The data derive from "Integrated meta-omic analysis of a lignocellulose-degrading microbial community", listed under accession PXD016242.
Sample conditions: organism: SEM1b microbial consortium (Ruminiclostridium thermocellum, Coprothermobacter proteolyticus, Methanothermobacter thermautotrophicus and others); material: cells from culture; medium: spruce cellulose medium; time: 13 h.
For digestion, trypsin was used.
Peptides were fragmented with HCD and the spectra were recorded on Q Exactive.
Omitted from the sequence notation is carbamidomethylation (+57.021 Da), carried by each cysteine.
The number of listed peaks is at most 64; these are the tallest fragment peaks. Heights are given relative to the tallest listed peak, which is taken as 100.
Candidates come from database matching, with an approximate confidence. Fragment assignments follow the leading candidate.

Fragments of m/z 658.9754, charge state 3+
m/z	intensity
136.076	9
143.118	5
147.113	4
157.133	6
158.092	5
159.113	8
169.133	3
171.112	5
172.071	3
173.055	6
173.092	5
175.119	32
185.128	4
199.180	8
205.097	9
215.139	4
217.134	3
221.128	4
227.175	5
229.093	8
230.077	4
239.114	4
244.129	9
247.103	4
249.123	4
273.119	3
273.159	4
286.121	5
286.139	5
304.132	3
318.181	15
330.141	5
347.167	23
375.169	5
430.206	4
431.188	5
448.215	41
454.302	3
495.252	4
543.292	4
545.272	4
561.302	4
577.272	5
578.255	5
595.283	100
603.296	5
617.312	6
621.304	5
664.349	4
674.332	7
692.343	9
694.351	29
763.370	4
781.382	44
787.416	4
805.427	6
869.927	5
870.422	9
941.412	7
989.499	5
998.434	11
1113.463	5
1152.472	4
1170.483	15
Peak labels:
175.119 → y1
347.167 → y3
448.215 → y4
595.283 → y5
694.351 → y6
781.382 → y7
941.412 → y8
998.434 → y9
1113.463 → y10
1170.483 → y11
205.097 → b2
318.181 → b3
621.304 → b6
692.343 → b7
805.427 → b8
158.092 → y1-17
273.119 → y2-17
330.141 → y3-17
430.206 → y4-18
431.188 → y4-17
577.272 → y5-18
578.255 → y5-17
763.370 → y7-18
1152.472 → y11-18
603.296 → b6-18
674.332 → b7-18
787.416 → b8-18
664.349 → a7
143.118 → int. GI-28
157.133 → int. AL-28
171.112 → int. GI
173.055 → int. GD
173.092 → int. TA
185.128 → int. AL
221.128 → int. FT-28
230.077 → int. GDG
244.129 → int. TAA
249.123 → int. FT
286.121 → int. MTA-18
286.139 → int. LGD
304.132 → int. MTA
375.169 → int. MTAA
Possible sequences:
1. FGIMTAALGDGCSVFTGDR	99%
Precursor mass error: +3.5 ppm; Intensity explained: 81%; Bond coverage: 14 of 18; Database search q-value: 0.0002; Source protein: 3-phosphoshikimate 1-carboxyvinyltransferase (aroA, A3DK03); Protein positions: 96-114; Residues the ladder does not order: F1-G2, M4-A6, G17-D18